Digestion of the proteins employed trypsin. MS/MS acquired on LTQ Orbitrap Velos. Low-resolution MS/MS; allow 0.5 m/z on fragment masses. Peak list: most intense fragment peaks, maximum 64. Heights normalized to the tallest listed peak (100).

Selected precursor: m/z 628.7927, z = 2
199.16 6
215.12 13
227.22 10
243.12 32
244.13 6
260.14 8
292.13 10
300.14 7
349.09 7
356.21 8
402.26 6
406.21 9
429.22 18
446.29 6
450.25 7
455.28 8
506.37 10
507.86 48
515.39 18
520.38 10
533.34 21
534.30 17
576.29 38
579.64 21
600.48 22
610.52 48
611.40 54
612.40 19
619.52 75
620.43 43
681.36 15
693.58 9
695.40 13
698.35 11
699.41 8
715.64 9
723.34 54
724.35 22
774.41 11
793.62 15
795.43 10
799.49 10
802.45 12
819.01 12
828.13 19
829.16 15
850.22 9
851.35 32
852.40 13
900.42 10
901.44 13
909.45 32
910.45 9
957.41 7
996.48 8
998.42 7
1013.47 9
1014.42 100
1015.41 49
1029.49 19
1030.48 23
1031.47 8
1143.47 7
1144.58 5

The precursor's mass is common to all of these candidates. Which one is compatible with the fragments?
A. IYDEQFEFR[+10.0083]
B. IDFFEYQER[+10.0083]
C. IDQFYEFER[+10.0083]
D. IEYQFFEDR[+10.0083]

Choose D, IEYQFFEDR[+10.0083].

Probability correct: 0.99
Fragment annotation: 215.12 a2, 243.12 b2, 300.14 y2, 406.21 b3, 429.22 y3, 507.86 y7²⁺, 534.30 b4, 576.29 y4, 619.52 parent-H2O²⁺, 681.36 b5, 723.34 y5, 724.35 y5 iso1, 851.35 y6, 852.40 y6 iso1, 957.41 b7, 996.48 y7-H2O, 1014.42 y7, 1015.41 y7 iso1, 1143.47 y8, 1144.58 y8 iso1